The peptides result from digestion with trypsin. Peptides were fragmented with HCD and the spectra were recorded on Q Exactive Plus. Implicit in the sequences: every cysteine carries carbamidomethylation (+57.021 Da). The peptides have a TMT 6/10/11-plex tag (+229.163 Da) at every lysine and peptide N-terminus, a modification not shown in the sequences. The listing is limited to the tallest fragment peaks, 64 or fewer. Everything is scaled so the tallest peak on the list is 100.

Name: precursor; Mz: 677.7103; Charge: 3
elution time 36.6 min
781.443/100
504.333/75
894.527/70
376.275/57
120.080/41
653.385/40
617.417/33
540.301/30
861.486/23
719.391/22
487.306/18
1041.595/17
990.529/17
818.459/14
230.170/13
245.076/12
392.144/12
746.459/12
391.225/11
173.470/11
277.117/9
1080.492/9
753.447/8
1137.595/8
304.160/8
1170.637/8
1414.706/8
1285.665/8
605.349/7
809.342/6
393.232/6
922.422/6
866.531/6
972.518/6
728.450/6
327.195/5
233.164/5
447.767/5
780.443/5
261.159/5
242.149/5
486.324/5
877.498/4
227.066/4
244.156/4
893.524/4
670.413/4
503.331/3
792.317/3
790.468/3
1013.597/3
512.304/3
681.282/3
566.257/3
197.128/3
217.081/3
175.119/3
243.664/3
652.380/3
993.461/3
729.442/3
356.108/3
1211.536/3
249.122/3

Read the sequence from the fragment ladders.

Precursor: m/z 677.7103; charge: 3+; neutral mass: 2030.109 Da.

y-ion series, C-terminus onward, starting at 19.018 (water plus a proton):
y1 376.275: +357.257 = K(+229.16)
y2 504.333: +128.058 = Q
y3 617.417: +113.084 = L/I
y4 746.459: +129.042 = E
y5 861.486: +115.027 = D
y6 990.529: +129.043 = E
y7 1137.595: +147.066 = F
MH+ - last y ion: 893.52 = an unresolved gap

b series read N-terminus first; origin at a proton (1.007):
b1 393.232: +392.225 = Y with the terminal +229.16
b2 540.301: +147.069 = F
b3 653.385: +113.084 = L/I
b4 781.443: +128.058 = Q
b5 894.527: +113.084 = L/I
b6 1041.595: +147.068 = F
b7 1170.637: +129.042 = E
b8 1285.665: +115.028 = D
b9 1414.706: +129.041 = E
MH+ - H2O - last b ion: 598.40 = an unresolved gap

Sequence matched: YFIQLFEDELQK (theoretical mass 2030.113 Da). Caveat: nothing in these steps tells L from I.

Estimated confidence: near certain, 99%
Peak assignments:
m/z 376.28: y1 +K
m/z 504.33: y2 +Q
m/z 617.42: y3 +L
m/z 746.46: y4 +E
m/z 861.49: y5 +D
m/z 990.53: y6 +E
m/z 1137.60: y7 +F
m/z 393.23: b1 +Y
m/z 540.30: b2 +F
m/z 653.39: b3 +I
m/z 781.44: b4 +Q
m/z 894.53: b5 +L
m/z 1041.60: b6 +F
m/z 1170.64: b7 +E
m/z 1285.67: b8 +D
m/z 1414.71: b9 +E
m/z 486.32: y2-H2O
m/z 487.31: y2-NH3
m/z 244.16: y2-NH3++
m/z 728.45: y4-H2O
m/z 972.52: y6-H2O
m/z 877.50: b5-NH3
m/z 512.30: a2
m/z 753.45: a4
m/z 866.53: a5
m/z 1013.60: a6
m/z 217.08: int. ED-CO
m/z 227.07: int. ED-H2O
m/z 233.16: int. FI-CO
m/z 242.15: int. IQ
m/z 245.08: int. ED
m/z 249.12: int. FE-CO
m/z 261.16: int. FI
m/z 277.12: int. FE
m/z 392.14: int. FED
m/z 120.08: F immonium
m/z 230.17: intact tag
Another precursor seems to contribute: FIDNVMSALQDFDER, 3+, precursor 677.00. Ions: y1 175.12, y2 304.16, y4 566.26, b3 605.35, y5 681.28, b4 719.39, y6 809.34, b5 818.46, y7 922.42, y8 993.46, y9 1080.49, y10 1211.54